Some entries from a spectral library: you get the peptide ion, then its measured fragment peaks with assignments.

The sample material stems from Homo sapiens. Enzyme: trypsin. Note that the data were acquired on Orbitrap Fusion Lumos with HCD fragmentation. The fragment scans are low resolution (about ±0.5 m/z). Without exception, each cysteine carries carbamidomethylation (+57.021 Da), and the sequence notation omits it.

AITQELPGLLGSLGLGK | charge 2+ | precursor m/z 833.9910
157.08	10	a2
185.10	7	b2
187.11	4	y2-NH3
201.05	6	?
204.14	4	y2
213.06	3	?
227.14	4	?
230.08	18	?
249.18	5	?
258.10	7	a3
277.10	4	?
286.14	6	b3
314.09	4	?
341.11	4	?
342.19	5	?
354.16	4	?
359.18	18	?
371.18	6	?
374.19	6	y4
381.09	4	?
424.22	4	?
425.23	4	?
427.25	4	?
430.17	4	?
444.20	4	?
472.22	6	?
475.29	4	?
478.20	4	?
485.29	4	?
487.21	6	y5
498.20	3	?
515.22	4	a5
525.22	8	b5-H2O
526.18	6	?
543.25	18	b5
544.16	4	b5 isotope
574.28	4	y6
593.17	4	?
611.35	4	?
620.31	4	?
621.30	5	?
631.29	12	y7
638.29	7	b6-H2O
639.41	4	?
656.38	5	b6
664.27	5	?
744.43	8	y8
777.36	4	?
806.50	4	?
808.47	4	?
816.51	4	?
878.47	5	?
914.61	5	y10
993.58	6	y11-H2O
994.61	4	?
1011.65	100	y11
1012.58	43	y11 isotope
1013.41	4	?
1025.51	6	?
1124.68	16	y12
1125.68	9	y12 isotope
1153.47	5	?
1253.70	8	y13
1254.76	8	y13 isotope
P(correct): 99%

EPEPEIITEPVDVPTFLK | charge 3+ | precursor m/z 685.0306
169.06	44	?
197.14	25	?
199.16	43	a2
209.02	22	b2-H2O
213.11	24	?
227.08	94	b2
244.13	67	?
260.09	17	y2
284.07	26	?
312.23	50	?
313.02	17	?
338.06	25	b3-H2O
340.15	31	?
341.15	18	?
356.13	16	b3
385.30	39	?
453.25	24	b4
459.30	23	?
470.21	17	?
472.25	36	?
498.29	22	?
508.56	64	y9²⁺
509.25	21	?
536.30	25	?
537.23	18	?
543.20	34	?
554.18	19	a5
564.11	35	?
565.26	25	?
581.20	17	?
605.36	100	y5
606.34	52	y5 isotope
649.37	19	?
667.47	31	?
668.25	19	?
672.35	23	?
676.49	29	?
677.33	37	b6-H2O
678.34	21	b6-H2O isotope
695.35	24	b6
696.28	17	?
704.38	32	y6
790.32	20	b7-H2O
808.39	16	b7
819.42	69	y7
820.39	60	?
821.36	24	?
872.38	45	?
873.35	36	?
892.41	26	?
918.54	34	y8
919.59	24	y8 isotope
985.62	19	?
1015.55	78	y9
1016.49	73	?
1017.58	32	?
1020.42	16	b9-H2O
1038.49	27	b9
1126.56	16	y10-H2O
1143.63	56	?
1144.55	32	?
1145.68	20	?
1272.63	17	?
1273.64	25	?
P(correct): 99%

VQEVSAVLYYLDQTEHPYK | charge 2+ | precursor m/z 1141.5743
194.17	15	?
211.03	18	b2-NH3
212.88	20	?
228.13	65	b2
258.11	19	?
261.11	19	?
297.87	17	?
315.68	14	?
340.14	26	b3-NH3
357.13	83	b3
369.16	36	?
387.14	15	?
389.24	19	y3-H2O
407.28	24	y3
426.17	15	?
476.53	23	?
480.30	15	?
486.19	16	?
497.22	26	?
513.66	17	?
526.13	18	b5-NH3
544.21	20	y4
586.32	22	a6
596.33	24	b6-H2O
597.38	19	?
614.23	38	b6
673.27	18	y5
696.34	17	b7-NH3
713.31	26	b7
734.23	19	?
774.36	14	y6
777.26	16	?
796.69	15	?
831.27	19	?
887.47	22	?
902.57	21	y7
935.25	21	?
1012.86	14	?
1017.43	38	y8
1021.47	16	?
1108.91	14	?
1130.54	26	y9
1131.63	14	y9 isotope
1132.61	15	p-H2O²⁺
1133.64	18	?
1135.42	15	?
1196.48	15	?
1248.31	19	?
1282.74	17	?
1293.60	91	y10
1328.50	14	?
1420.62	17	?
1439.67	15	y11-NH3
1456.67	100	y11
1457.71	41	y11 isotope
1551.86	15	?
1569.72	94	y12
1570.75	64	y12 isotope
1668.73	34	y13
1669.94	42	?
1739.78	26	y14
1740.89	23	y14 isotope
1826.89	46	y15
1827.82	21	y15 isotope
P(correct): 99%

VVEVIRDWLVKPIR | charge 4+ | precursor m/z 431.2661
157.07	9	y1-H2O
158.99	11	imm(W)
171.18	71	a2
175.13	19	y1
183.08	13	?
185.10	11	?
187.06	9	?
197.16	9	?
199.04	14	b2
201.11	25	?
203.09	13	?
208.98	37	?
210.97	34	?
217.20	11	?
227.08	9	?
229.08	24	?
233.10	9	?
257.04	12	?
284.04	18	?
285.09	10	?
288.16	11	y2
300.26	12	a3
314.57	9	?
316.17	14	?
320.99	18	?
332.07	9	?
342.03	10	?
342.99	32	y8³⁺
344.15	9	?
360.09	15	?
360.93	42	?
368.09	15	?
385.18	83	y3
386.27	21	y3 isotope
387.20	10	?
395.07	10	y9³⁺
403.16	16	?
413.02	100	?
414.09	25	?
414.93	11	?
456.23	10	y7²⁺
502.77	14	?
508.87	35	y12³⁺
513.30	42	y4
514.37	16	y4 isotope
541.83	26	y13³⁺
595.21	11	?
612.41	46	y5
613.30	30	?
648.57	12	y10²⁺
697.77	14	y11²⁺
698.63	25	?
712.36	13	?
762.75	33	y12²⁺
763.85	9	?
799.42	15	?
800.50	14	?
898.48	11	?
912.41	14	?
913.44	9	?
983.64	14	?
1011.63	39	?
1012.51	12	?
1110.65	10	b9
P(correct): 99%